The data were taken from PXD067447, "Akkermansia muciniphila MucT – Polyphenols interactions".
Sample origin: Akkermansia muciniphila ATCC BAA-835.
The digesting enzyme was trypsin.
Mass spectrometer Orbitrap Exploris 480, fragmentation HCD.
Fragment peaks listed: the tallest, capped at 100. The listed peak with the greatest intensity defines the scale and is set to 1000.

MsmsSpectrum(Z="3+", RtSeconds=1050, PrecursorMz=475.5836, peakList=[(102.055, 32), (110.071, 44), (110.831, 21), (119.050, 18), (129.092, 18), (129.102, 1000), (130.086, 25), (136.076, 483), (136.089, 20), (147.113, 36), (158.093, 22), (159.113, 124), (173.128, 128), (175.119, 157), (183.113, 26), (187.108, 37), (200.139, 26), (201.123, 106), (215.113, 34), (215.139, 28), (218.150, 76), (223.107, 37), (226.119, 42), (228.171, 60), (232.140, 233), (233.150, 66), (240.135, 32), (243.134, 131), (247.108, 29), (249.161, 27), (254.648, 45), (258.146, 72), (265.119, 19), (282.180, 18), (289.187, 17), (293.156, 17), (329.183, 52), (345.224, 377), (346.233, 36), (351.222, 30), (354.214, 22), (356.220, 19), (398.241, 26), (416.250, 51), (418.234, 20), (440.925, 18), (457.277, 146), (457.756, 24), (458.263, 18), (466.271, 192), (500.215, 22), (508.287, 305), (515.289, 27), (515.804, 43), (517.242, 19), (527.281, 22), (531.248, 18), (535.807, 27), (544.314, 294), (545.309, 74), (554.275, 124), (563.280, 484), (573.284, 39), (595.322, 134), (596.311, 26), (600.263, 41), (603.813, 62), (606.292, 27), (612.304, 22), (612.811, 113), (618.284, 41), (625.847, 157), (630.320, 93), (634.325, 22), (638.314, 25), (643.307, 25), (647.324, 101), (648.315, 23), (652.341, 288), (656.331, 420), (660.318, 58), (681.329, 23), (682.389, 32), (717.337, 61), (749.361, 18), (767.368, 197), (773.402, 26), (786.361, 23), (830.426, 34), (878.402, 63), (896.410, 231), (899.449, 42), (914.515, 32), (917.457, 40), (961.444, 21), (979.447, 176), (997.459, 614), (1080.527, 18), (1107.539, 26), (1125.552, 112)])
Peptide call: ISVKTEDGSYLGR - 0.99
Modified residues: none
Chemical formula: C61H101N17O22
Monoisotopic mass: 1423.7307 Da
Bonds covered: 12 of 12
Organism: Akkermansia muciniphila
Peak assignments: E immonium at 102.055; Y immonium at 136.076; y1-NH3 at 158.093; SV-CO internal at 159.113; a2 at 173.128; y1 at 175.119; b2-H2O at 183.113; SV internal at 187.108; b2 at 201.123; y2-NH3 at 215.113; VK internal at 228.171; y2 at 232.140; y4++ at 254.648; b3-H2O at 282.180; y3 at 345.224; SVKT internal at 416.250; VKTE internal at 458.263; y4 at 508.287; y10-H2O++ at 554.275; y10++ at 563.280; y5 at 595.322; y11-H2O++ at 603.813; y11++ at 612.811; y6-H2O at 634.325; y12-H2O++ at 647.324; y6 at 652.341; y12++ at 656.331; y7-H2O at 749.361; y7 at 767.368; b7 at 773.402; b8 at 830.426; y8-H2O at 878.402; y8 at 896.410; b9-H2O at 899.449; b9 at 917.457; y9-H2O at 979.447; y9 at 997.459; b10 at 1080.527; y10-H2O at 1107.539; y10 at 1125.552